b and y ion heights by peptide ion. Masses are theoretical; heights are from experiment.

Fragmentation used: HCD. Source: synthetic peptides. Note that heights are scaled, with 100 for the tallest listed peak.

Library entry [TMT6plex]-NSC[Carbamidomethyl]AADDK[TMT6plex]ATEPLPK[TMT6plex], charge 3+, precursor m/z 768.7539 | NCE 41
<pre>
344.213 <16> (b1),
376.276 <15> (y1),
431.245 <9> (b2),
473.328 <100> (y2),
586.413 <4> (y3),
591.276 <12> (b3),
660.835 <8> (b8^2),
662.313 <10> (b4),
671.429 <8> (y8^2),
683.465 <21> (y4),
696.353 <7> (b9^2),
728.942 <4> (y9^2),
733.350 <8> (b5),
746.877 <5> (b10^2),
811.398 <10> (b11^2),
812.508 <1> (y5),
848.377 <17> (b6),
859.925 <4> (b12^2),
913.556 <2> (y6),
916.467 <2> (b13^2),
963.404 <23> (b7),
984.593 <3> (y7),
1391.699 <1> (b9),
1621.789 <1> (b11)
</pre>

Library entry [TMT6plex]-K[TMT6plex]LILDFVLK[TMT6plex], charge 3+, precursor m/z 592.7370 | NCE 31
<pre>
294.218 <4> (b1^2),
350.760 <15> (b2^2),
376.276 <25> (y1),
407.302 <45> (b3^2),
463.844 <23> (b4^2),
489.360 <37> (y2),
521.357 <100> (b5^2),
587.428 <3> (b1),
588.428 <17> (y3),
594.891 <35> (b6^2),
595.392 <21> (y8^2),
644.426 <39> (b7^2),
700.512 <2> (b2),
700.968 <13> (b8^2),
735.497 <37> (y4),
813.596 <2> (b3),
850.524 <17> (y5),
963.608 <19> (y6),
1041.707 <4> (b5),
1076.692 <4> (y7),
1188.776 <2> (b6),
1189.776 <4> (y8)
</pre>

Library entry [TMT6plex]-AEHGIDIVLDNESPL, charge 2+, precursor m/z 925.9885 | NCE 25
<pre>
229.155 <100> (y2),
316.187 <22> (y3),
430.250 <4> (b2),
483.266 <23> (b7^2),
532.801 <30> (b8^2),
567.309 <7> (b3),
589.343 <12> (b9^2),
624.330 <3> (b4),
646.856 <27> (b10^2),
674.299 <2> (y6),
703.878 <15> (b11^2),
737.414 <8> (b5),
768.399 <45> (b12^2),
787.383 <3> (y7),
811.915 <45> (b13^2),
852.441 <16> (b6),
860.441 <3> (b14^2),
886.452 <2> (y8),
965.525 <17> (b7),
1064.594 <22> (b8),
1177.678 <11> (b9),
1292.705 <10> (b10),
1406.748 <2> (b11),
1535.790 <5> (b12),
1622.822 <7> (b13)
</pre>

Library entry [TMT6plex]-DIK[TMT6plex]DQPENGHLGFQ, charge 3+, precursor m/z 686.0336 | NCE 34
<pre>
147.076 <38> (y1),
294.145 <18> (y2),
345.197 <16> (b1),
351.166 <4> (y3),
408.273 <7> (b3^2),
458.281 <3> (b2),
464.250 <6> (y4),
465.787 <100> (b4^2),
529.816 <71> (b5^2),
578.342 <4> (b6^2),
601.309 <2> (y5),
642.864 <27> (b7^2),
658.331 <1> (y6),
699.885 <37> (b8^2),
728.396 <100> (b9^2),
796.925 <15> (b10^2),
853.467 <2> (b11^2),
881.978 <2> (b12^2),
930.566 <7> (b4),
998.469 <2> (y9),
1058.625 <3> (b5),
1455.784 <1> (b9)
</pre>

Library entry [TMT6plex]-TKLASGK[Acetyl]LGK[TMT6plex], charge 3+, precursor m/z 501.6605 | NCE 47
<pre>
376.276 <20> (y1),
387.258 <4> (y5^2),
433.297 <100> (y2),
459.313 <53> (b2),
546.381 <40> (y3),
572.397 <19> (b3),
643.434 <8> (b4),
716.487 <2> (y4),
730.466 <3> (b5),
773.508 <3> (y5),
787.488 <3> (b6),
860.540 <2> (y6)
</pre>